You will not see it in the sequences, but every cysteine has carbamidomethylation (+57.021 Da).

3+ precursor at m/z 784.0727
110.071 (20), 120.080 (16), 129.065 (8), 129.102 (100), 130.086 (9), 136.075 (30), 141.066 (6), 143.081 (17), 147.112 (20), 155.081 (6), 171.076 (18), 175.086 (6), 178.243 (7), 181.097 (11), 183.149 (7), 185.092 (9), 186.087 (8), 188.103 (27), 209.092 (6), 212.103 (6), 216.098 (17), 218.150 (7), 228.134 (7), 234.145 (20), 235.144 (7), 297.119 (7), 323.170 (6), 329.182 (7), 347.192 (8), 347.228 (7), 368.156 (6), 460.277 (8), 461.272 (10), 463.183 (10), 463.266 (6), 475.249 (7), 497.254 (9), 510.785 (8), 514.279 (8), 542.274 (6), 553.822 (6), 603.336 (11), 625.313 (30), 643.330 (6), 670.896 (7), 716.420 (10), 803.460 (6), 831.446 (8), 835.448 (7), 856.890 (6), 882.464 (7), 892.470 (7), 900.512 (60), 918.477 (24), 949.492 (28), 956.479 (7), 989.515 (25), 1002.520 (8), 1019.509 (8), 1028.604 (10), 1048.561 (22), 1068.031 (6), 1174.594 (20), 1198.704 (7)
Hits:
1) VM(ox)IHQPLGGVQGQASDIE(me)IEAK (prob. 80%)
2) VMIH(ox)QPLGGVQGQASDIE(me)IEAK (prob. 10%)
Protein: ATP-dependent Clp protease proteolytic subunit (clpP, A0A2M8M9X5)
Location: 147-168
Protein's organism: Prevotella intermedia
Observed mass: 2349.196 Da
Explained peaks, assuming the first:
ion	m/z
y1	147.112
y2	218.150
y3	347.192
y4	460.277
y5	603.336
y6	716.420
y7	831.446
y8	918.477
y9	989.515
y11	1174.594
b4	497.254
b5	625.313
b7	835.448
b8	892.470
b9	949.492
b9++	475.249
b10	1048.561
b19++	1002.520
y1-H2O	129.102
y1-NH3	130.086
y3-H2O	329.182
internal-LGG	228.134
imm(H)	110.071

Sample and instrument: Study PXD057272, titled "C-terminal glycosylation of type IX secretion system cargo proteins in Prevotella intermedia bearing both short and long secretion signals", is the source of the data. The sample was sourced from Prevotella intermedia ATCC 25611 = DSM 20706. The sample: strain: ATCC 25611; medium: brain-heart infusion and tryptic soy broth with hemin, vitamin K and cysteine; time: 24 h growth. Digestion enzyme: trypsin. Analysis was carried out on Orbitrap Fusion Lumos.